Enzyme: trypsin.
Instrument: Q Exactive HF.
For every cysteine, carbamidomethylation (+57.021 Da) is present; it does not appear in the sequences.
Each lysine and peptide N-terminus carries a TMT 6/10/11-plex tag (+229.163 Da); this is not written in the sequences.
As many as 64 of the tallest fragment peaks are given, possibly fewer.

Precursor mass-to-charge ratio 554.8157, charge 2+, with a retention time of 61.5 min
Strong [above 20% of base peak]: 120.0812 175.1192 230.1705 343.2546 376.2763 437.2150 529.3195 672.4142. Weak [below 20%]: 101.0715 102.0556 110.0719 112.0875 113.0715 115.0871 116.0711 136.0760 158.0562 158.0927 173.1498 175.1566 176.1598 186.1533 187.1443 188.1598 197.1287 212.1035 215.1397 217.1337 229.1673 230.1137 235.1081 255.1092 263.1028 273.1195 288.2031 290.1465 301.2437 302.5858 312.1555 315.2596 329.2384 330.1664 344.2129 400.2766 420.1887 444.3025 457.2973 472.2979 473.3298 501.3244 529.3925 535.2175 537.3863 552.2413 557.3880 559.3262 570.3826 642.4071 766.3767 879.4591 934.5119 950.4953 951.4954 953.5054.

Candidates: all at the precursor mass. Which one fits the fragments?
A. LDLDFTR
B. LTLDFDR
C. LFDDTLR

B, i.e. LTLDFDR.

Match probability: 0.99
Explained peaks:
112.0875: imm R-NH3
120.0812: imm F
158.0927: y1-NH3+
175.1192: y1+
187.1443: internal TL-CO
197.1287: internal TL-H2O
215.1397: internal TL
230.1705: whole tag
235.1081: internal DF-CO
263.1028: internal DF
273.1195: y2-NH3+
290.1465: y2+
312.1555: internal TLD-H2O
315.2596: a1+
330.1664: internal TLD
343.2546: b1+
420.1887: y3-NH3+
437.2150: y3+
444.3025: b2+
529.3925: a3+
535.2175: y4-NH3+
552.2413: y4+
557.3880: b3+
672.4142: b4+
766.3767: y6+
934.5119: b6+